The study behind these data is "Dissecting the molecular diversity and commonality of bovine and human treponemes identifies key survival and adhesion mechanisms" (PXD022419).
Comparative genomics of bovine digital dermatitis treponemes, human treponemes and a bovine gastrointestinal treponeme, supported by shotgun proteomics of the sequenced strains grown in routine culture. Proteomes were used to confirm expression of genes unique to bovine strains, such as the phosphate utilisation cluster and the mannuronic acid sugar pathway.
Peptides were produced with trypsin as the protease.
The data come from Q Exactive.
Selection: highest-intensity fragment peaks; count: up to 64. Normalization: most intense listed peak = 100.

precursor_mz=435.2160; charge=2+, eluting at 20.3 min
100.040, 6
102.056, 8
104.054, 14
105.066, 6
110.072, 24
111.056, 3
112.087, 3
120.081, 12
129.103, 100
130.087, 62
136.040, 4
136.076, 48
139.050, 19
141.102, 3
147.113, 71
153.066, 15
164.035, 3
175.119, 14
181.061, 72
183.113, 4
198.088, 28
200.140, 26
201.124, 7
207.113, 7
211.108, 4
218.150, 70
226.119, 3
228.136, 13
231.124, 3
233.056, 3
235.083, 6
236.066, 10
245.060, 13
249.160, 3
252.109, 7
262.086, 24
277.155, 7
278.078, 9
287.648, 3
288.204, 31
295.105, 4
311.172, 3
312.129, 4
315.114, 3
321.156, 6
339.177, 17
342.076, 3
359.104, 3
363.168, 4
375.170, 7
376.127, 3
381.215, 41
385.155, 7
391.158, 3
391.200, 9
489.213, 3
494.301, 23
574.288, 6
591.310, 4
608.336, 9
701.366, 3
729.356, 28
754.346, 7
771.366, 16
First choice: NM(+15.99)NLYAK
Posterior probability: 99%
Mods: oxidation on M2
Elemental formula: C37H60N10O12S
Precursor error: +7.1 ppm
Bond coverage: 5 of 6
Protein: Tetratricopeptide repeat protein (HMPREF9195_00105, A0AA87NNY9)
Location: 116-122
Peak assignments:
104.054  M immonium
129.103  y1-H2O
130.087  y1-NH3
136.076  Y immonium
147.113  y1
198.088  b2-CH4SO
200.140  y2-H2O
201.124  y2-NH3
218.150  y2
228.136  internal NL
245.060  b2-NH3
249.160  internal LY-CO
262.086  b2
277.155  internal LY
312.129  b3-CH4SO
359.104  b3-NH3
375.170  internal M(+15.99)NL
376.127  b3
381.215  y3
391.200  internal NLY
489.213  b4
494.301  y4
591.310  y5-NH3
608.336  y5